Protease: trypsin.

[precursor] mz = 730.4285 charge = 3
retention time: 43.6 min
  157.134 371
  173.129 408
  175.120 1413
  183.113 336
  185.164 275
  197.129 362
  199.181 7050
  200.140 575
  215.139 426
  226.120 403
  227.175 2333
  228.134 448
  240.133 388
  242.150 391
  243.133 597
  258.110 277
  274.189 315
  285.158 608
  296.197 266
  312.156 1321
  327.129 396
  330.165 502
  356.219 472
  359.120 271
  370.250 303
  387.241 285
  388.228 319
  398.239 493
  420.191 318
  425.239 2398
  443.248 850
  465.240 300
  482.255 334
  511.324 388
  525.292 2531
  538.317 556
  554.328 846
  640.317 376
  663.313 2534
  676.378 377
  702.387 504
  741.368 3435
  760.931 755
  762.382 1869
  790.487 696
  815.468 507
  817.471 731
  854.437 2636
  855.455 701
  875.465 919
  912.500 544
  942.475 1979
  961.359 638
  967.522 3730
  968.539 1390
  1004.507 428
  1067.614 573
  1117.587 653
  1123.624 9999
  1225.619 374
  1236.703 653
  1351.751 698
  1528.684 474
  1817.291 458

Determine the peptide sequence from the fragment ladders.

From precursor m/z 730.4285 and charge 3+, the neutral mass comes to 2188.264 Da.

y fragments, read from the C-terminus, starting with one water and one proton (19.018):
y1 175.120: +156.102 = R
y2 274.189: +99.069 = V
y3 388.228: +114.039 = N
y4 525.292: +137.064 = H
y5 640.317: +115.025 = D
y6 741.368: +101.051 = T
y7 854.437: +113.069 = L/I
y8 967.522: +113.085 = L/I
y(n) 1123.624: +156.102 = a gap that could be R, or G + V
y(n) 1236.703: +113.079 = L/I
From: last y ion; to: whole peptide (MH+); difference: 952.57 = a stretch of undetermined residues

Beginning at a proton (1.007), read the b ions from the N-terminus:
b2 227.175: +226.168 = maybe L/I + L/I
b3 356.219: +129.044 = E
b4 443.248: +87.029 = S

The complement of y 1236.703 lies 510.33 from b 443.248: a stretch of undetermined residues

These singly charged ions give only part of the sequence: {226.168}ES{510.33}L{156.102}LLTDHNVR. Read L as L or I.

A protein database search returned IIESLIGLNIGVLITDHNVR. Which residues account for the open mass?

226.168: II, 226.168 by calculation
510.33: LIGLN, 510.317 by calculation
156.102: GV, 156.090 by calculation
The whole peptide comes to 2188.258 Da, against 2188.264 measured.

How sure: very strong
Labelled peaks: [(175.120, "y1"), (197.129, "internal IT-18"), (199.181, "a2"), (200.140, "internal LN-28"), (215.139, "internal IT"), (227.175, "b2"), (228.134, "internal LN"), (243.133, "internal IE"), (274.189, "y2"), (285.158, "internal GLN"), (312.156, "internal IES-18"), (330.165, "internal IES"), (356.219, "b3"), (388.228, "y3"), (398.239, "internal IGLN"), (425.239, "b4-18"), (443.248, "b4"), (525.292, "y4"), (538.317, "b5-18"), (640.317, "y5"), (741.368, "y6"), (760.931, "y14(2+)"), (817.471, "y15(2+)"), (854.437, "y7"), (967.522, "y8"), (1123.624, "y10"), (1236.703, "y11")]